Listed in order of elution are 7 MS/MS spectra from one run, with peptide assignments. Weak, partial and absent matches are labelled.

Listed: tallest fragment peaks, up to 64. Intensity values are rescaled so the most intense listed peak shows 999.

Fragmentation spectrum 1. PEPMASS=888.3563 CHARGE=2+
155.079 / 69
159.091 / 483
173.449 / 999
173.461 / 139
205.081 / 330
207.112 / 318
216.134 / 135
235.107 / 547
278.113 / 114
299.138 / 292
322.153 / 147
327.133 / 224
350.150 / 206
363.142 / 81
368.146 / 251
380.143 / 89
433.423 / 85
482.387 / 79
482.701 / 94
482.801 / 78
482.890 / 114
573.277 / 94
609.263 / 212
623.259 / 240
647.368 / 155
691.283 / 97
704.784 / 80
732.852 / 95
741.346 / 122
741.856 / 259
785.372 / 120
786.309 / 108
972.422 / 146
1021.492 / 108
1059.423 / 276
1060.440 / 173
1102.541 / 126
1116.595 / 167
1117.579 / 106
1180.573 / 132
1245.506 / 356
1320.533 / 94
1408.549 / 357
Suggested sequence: SKYEDGSEYWYYAD (prob. 85%)
Stretches of unproven order: S1-K2, Y3-D5, G6-Y9, A13-D14
Peaks accounted for:
159.091	W immonium
1408.549	b11
1245.506	b10
205.081	y2
1059.423	b9
368.146	y3
623.259	b5
216.134	b2
786.309	b12^2+
380.143	internal SEY
704.784	b11^2+

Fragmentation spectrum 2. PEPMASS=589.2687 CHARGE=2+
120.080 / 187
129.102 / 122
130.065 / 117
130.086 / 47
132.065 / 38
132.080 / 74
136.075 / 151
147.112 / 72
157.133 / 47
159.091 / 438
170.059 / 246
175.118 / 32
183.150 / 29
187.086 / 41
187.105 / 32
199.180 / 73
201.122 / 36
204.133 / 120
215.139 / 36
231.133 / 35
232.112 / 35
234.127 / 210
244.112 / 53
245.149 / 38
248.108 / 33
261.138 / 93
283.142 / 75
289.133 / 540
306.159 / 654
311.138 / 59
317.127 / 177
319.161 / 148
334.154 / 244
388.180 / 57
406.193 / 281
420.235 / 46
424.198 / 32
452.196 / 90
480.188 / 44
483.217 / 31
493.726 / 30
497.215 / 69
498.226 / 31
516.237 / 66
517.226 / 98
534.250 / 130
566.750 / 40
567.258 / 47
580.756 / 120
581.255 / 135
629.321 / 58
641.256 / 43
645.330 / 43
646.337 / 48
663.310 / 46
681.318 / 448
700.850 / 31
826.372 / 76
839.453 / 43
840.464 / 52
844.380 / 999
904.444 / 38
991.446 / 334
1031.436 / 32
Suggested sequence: WFYFQSN[Deamidated]GK (prob. 99%)
Stretches of unproven order: none
Peaks accounted for:
844.380	y7
306.159	a2
681.318	y6
159.091	W immonium
991.446	y8
406.193	y4
334.154	b2
120.080	F immonium
136.075	Y immonium
319.161	y3
581.255	prec-17^2+ isotope
534.250	y5
129.102	y1-18
580.756	prec-17^2+
204.133	y2
517.226	y5-17
826.372	y7-18
283.142	internal FY-28
147.112	y1
497.215	b3
516.237	y5-18
311.138	internal FY
388.180	y4-18
130.086	y1-17
663.310	y6-18
187.105	y2-17

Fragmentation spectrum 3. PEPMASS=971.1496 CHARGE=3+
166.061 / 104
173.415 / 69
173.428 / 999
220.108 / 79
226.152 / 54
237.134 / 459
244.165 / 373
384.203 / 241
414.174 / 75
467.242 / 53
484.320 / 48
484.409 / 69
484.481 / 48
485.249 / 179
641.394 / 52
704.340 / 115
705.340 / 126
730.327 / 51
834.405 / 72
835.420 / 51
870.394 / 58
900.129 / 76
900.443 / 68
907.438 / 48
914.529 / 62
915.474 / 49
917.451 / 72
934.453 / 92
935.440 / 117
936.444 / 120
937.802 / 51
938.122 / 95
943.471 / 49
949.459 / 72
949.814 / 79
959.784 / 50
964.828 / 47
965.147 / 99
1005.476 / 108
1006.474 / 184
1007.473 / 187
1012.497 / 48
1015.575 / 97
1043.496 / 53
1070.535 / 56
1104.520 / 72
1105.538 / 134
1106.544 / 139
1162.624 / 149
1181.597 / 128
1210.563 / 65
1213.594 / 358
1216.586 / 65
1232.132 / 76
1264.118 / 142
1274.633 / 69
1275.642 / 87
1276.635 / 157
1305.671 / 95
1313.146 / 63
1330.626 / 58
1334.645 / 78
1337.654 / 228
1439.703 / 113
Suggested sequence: VHFTPM[Oxidation]EANAEETFKFTSSVVGGAIPK as its M+1 isotope (prob. 90%)
Stretches of unproven order: V1-H2, P5-F16, S18-V20, V21-I25, P26-K27
Peaks accounted for:
237.134	b2
244.165	y2
384.203	b3
1337.654	y25^2+
485.249	b4
1264.118	y24^2+
1015.575	y11
914.529	y10
226.152	y2-18
467.242	b4-18
641.394	y7

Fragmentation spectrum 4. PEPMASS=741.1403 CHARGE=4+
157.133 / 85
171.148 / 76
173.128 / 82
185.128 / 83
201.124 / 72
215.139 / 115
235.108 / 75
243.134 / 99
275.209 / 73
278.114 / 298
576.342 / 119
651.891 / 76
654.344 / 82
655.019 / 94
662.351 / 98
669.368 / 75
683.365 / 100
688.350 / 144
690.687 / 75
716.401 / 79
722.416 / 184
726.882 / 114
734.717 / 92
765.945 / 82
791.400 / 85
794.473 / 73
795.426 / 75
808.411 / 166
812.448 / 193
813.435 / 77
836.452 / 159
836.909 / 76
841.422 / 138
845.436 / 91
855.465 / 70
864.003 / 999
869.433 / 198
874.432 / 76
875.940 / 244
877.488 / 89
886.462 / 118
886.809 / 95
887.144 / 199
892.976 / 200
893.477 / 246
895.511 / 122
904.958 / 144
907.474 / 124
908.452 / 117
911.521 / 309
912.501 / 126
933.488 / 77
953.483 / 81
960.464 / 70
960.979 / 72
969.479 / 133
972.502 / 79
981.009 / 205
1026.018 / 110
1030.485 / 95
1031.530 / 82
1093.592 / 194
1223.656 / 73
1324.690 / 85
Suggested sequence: none found

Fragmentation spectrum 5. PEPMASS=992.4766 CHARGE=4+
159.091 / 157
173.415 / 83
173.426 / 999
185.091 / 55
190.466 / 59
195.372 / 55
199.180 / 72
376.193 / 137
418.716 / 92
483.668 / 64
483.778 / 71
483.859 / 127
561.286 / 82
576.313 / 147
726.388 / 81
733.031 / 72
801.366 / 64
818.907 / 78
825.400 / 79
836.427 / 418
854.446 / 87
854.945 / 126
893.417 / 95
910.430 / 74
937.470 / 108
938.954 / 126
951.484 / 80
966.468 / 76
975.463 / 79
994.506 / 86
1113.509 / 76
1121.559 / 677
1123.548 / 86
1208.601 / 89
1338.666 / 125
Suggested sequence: LITQLFGDRMYIANATGC[+58.0055]SSIWGNSSPSTPYTVNSR as its M+1 isotope (prob. 90%)
Peaks accounted for:
1121.559	y10
836.427	y7
159.091	W immonium
576.313	y5
376.193	y3
854.945	b15^2+ isotope
937.470	y8
418.716	y7^2+
1208.601	y11
854.446	b15^2+
561.286	y10^2+
726.388	b12^2+
199.180	a2
185.091	internal SP

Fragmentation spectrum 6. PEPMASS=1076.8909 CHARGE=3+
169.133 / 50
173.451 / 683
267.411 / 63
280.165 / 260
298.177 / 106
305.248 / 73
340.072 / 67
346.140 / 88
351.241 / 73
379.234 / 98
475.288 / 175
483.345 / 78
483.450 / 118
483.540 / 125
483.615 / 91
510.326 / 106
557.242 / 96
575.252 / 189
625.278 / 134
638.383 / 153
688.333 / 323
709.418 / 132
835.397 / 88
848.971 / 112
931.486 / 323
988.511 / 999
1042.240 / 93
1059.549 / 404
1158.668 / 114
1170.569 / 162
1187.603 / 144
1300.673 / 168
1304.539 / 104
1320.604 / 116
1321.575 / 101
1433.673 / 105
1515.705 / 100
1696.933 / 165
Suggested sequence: [+42.0106]-VGM[+15.9949]TQIFNENGALVPVTVLQAGPC[+58.0055]VVTQVK (prob. 40%)
Peaks accounted for:
988.511	y9
1059.549	y10
688.333	b6
931.486	y8
280.165	internal PVT-18
575.252	b5
475.288	y4
1300.673	y12
1696.933	y16
1170.569	y11-17
638.383	internal PVTVLQ
1187.603	y11
1320.604	b12
848.971	y16^2+
298.177	internal PVT
510.326	internal PVTVL
1433.673	b13
1515.705	b14-17
557.242	b5-18
835.397	b7
346.140	b3

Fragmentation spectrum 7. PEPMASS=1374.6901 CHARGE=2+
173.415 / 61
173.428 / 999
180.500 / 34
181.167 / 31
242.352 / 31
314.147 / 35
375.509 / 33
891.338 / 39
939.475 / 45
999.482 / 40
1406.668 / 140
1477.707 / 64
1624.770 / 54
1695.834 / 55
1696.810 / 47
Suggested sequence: TILNPGDEVIAFAPYFVEYGNYVR as its M+1 isotope (prob. 90%)
Stretches of unproven order: T1-V9, I10-A11, P14-F16, V17-R24
Peaks accounted for:
1406.668	y11
1477.707	y12
1624.770	y13
939.475	b9
999.482	y8

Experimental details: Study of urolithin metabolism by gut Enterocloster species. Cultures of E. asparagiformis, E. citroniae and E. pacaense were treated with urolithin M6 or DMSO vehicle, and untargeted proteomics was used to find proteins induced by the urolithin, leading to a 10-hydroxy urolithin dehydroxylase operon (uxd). The sample: material: cell lysate; treatment: vehicle (DMSO); time: 4 h. Protease: trypsin. What were the spectra measured on? Orbitrap Fusion.